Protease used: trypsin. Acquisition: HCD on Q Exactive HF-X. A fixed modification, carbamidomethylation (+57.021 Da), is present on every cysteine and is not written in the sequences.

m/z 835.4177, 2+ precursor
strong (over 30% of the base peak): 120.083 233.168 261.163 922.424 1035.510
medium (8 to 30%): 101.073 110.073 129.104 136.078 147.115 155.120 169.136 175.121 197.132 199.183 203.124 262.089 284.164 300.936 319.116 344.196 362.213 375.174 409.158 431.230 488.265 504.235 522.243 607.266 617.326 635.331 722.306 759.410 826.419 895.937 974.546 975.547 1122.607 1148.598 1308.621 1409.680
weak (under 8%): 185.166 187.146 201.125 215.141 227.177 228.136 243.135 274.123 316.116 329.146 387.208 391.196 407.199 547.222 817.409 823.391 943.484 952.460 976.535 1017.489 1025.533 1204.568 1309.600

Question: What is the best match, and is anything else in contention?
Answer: IFTCLISLDSESER, probability 99%

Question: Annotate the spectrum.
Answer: 175.12 y1, 391.20 y3, 722.31 y6, 922.42 y8, 1035.51 y9, 1148.60 y10, 1308.62 y11, 1409.68 y12, 261.16 b2, 362.21 b3, 522.24 b4, 635.33 b5, 1017.49 y9-H2O, 344.20 b3-H2O, 504.24 b4-H2O, 617.33 b5-H2O, 233.17 a2, 826.42 precursor-H2O^2, 199.18 internal LI-CO, 201.13 internal IS, 227.18 internal LI, 262.09 internal TC, 375.17 internal TCL, 409.16 internal FTC, 120.08 imm(F)

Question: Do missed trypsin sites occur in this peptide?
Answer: Zero.

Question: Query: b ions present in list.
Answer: b2, b3, b4 and b5.